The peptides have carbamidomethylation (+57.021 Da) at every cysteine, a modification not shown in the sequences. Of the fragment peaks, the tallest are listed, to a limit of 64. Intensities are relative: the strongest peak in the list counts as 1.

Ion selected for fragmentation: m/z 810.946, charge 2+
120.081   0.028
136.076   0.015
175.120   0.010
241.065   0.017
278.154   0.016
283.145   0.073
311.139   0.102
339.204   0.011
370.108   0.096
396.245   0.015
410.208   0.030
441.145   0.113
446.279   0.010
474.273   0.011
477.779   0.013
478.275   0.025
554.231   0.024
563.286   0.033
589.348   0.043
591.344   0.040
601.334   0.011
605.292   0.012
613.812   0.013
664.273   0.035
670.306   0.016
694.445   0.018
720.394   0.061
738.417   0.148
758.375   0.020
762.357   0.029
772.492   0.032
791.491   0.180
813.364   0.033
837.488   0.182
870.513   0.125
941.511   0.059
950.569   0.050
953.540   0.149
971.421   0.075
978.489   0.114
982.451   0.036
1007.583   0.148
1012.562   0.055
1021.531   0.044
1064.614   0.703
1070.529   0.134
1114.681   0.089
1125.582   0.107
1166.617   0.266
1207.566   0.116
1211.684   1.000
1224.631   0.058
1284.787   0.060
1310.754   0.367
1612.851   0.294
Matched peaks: y1 +R = 175.120, y5 = 591.344, y6 +F = 738.417, y7 +V = 837.488, y8 +L = 950.569, y9 +G = 1007.583, y10 +G = 1064.614, y11 +F = 1211.684, y12 +V = 1310.754, b2 +YF = 311.139, b3 +V = 410.208, a2 = 283.145, imm(F) = 120.081, imm(Y) = 136.076
Leading candidate: YFVFGGLVFTTLTR [firm, 99%]
Calculated mass: 1619.8712 Da
Cleavages seen: 9 of 13
Precursor neutral mass: 1619.877 Da
Residues whose order the peaks leave open: Y1-F2, T10-T13

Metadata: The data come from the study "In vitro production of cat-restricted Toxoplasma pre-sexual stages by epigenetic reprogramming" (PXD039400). The study covers Homo sapiens and Toxoplasma gondii RH. Conditions of this sample: strain: RH AP2XII-1 mAID / AP2XI-2 mAID; material: infected human foreskin fibroblast cells; genotype: AP2XII-1 and AP2XI-2 conditional double knockdown (auxin-inducible degron); treatment: indole-3-acetic acid (AP2 depletion); time: 48 h; medium: DMEM with 10% fetal bovine serum. The proteins were cleaved with trypsin. Note that the instrument was Q Exactive HF.